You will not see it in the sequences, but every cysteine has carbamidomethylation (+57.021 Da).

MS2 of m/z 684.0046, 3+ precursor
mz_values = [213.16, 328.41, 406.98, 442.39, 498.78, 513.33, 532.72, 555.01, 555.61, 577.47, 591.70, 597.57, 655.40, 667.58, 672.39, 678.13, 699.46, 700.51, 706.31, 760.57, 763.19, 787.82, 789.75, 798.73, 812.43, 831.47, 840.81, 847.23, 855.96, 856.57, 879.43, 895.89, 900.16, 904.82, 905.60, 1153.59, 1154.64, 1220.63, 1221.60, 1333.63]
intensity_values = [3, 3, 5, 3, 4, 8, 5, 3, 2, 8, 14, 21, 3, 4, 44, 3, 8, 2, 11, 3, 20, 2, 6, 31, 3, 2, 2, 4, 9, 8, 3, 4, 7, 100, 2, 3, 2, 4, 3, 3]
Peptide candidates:
* ELPDANTRPEDLWAAHSK | near certain
PTMs: none
Formula: C89H136N26O30
Precursor error: +0.2 ppm
Explained intensity: 71%
Cleavages seen: 11 of 17
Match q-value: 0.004
Assigned peaks: y7 2+ = 406.98, y4 = 442.39, y5 = 513.33, y14 3+ = 532.72, y10 2+ = 577.47, y16-H2O 3+ = 597.57, y11 2+ = 655.40, parent-H2O 3+ = 678.13, y6 = 699.46, y6 isotope = 700.51, y12 2+ = 706.31, b13-H2O 2+ = 760.57, y13 2+ = 763.19, y14 2+ = 798.73, y7 = 812.43, b15-H2O 2+ = 831.47, y15 2+ = 855.96, b8-H2O = 879.43, b16-H2O 2+ = 900.16, y16 2+ = 904.82, y10 = 1153.59, y10 isotope = 1154.64, b11-H2O = 1220.63, b12-H2O = 1333.63

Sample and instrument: The sample material stems from Arabidopsis thaliana. Experimental condition: material: recombinant phototropin2 protein. Proteins were proteolysed with trypsin. Source instrument: LTQ Orbitrap. The fragment scans are low resolution (about ±0.5 m/z).